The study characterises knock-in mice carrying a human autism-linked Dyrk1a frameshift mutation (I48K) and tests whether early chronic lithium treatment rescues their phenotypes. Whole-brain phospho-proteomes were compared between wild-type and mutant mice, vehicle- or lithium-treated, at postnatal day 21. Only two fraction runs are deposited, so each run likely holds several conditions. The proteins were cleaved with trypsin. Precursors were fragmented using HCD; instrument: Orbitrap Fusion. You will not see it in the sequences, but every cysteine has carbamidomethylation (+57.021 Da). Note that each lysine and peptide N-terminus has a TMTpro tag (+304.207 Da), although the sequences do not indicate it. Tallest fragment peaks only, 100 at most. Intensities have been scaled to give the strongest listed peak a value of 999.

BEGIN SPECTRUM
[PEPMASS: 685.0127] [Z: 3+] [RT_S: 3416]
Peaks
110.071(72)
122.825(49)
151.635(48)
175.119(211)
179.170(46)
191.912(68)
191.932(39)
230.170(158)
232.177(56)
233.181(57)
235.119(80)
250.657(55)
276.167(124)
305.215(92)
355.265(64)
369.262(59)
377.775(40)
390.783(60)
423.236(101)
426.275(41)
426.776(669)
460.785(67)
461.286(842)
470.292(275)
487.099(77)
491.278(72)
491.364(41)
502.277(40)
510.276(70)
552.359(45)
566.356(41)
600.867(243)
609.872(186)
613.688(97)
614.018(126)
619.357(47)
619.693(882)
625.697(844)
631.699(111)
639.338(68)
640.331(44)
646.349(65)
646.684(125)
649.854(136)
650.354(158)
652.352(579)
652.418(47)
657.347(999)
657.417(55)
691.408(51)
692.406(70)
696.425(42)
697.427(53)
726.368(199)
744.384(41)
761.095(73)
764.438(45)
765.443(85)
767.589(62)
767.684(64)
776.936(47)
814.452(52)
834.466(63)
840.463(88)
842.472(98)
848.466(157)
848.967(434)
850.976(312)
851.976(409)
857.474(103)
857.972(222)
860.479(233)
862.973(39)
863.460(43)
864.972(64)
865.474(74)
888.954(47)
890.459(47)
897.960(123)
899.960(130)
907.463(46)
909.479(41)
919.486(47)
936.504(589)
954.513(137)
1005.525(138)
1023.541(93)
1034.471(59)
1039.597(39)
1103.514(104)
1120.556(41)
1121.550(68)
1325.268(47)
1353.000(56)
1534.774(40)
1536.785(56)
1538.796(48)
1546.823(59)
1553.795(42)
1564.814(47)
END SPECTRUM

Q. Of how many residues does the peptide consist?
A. The peptide has 11 residues.

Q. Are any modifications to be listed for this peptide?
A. Yes: phosphorylation on S3 and phosphorylation on S6.

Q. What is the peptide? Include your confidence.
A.
- KDS[+79.9663]PIS[+79.9663]PHFTR, near certain

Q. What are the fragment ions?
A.
m/z 175.12: y1
m/z 276.17: y2
m/z 423.24: y3
m/z 657.35: y5
m/z 369.26: b1++
m/z 426.78: b2++
m/z 510.28: b3++
m/z 639.34: y5-H2O
m/z 726.37: y6-H3PO4
m/z 936.50: y8-H3PO4
m/z 1103.51: y9-H3PO4
m/z 461.29: b3-H3PO4++
m/z 566.36: b5-H3PO4++
m/z 649.85: b6-H3PO4++
m/z 652.35: precursor-H3PO4+++
m/z 110.07: Imm-H
m/z 305.22: intact tag
m/z 650.35: b6-H3PO4++ isotope

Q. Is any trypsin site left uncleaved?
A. No cut occurred after K1, so the count is 1.

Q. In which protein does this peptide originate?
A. Lipopolysaccharide-responsive and beige-like anchor protein (Lrba, Q9ESE1), residues 977 to 987.

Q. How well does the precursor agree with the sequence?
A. +3.4 ppm, based on a calculated m/z of 685.0103.